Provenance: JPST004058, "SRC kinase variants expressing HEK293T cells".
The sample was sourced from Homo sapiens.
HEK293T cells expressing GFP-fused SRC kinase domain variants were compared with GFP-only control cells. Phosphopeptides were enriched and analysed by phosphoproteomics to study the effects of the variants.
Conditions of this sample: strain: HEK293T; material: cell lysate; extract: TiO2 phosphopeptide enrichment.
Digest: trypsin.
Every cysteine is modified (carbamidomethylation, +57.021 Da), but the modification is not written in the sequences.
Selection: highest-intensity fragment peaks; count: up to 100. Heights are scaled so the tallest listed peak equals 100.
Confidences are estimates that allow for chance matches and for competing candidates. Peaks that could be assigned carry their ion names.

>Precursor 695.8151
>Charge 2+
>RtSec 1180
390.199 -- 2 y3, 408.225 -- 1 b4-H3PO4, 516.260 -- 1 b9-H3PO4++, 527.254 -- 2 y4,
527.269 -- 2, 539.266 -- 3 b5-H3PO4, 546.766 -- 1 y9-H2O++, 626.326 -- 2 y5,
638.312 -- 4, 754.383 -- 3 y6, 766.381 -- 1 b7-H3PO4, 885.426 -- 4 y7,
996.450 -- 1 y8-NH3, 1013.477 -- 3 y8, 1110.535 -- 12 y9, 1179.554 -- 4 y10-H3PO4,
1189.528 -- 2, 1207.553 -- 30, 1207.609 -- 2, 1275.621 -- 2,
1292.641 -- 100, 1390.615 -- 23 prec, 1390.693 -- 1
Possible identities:
  LS[Phospho]PQMQVHQDK (high, 99%)
Mods: phosphorylation on S2; Formula: C55H92N17O21PS; Bond coverage: 7 of 10; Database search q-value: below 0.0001; Protein match: Nucleosome-remodeling factor subunit BPTF (BPTF, Q12830); Protein positions: 2369-2379; Precursor neutral mass: 1389.616 Da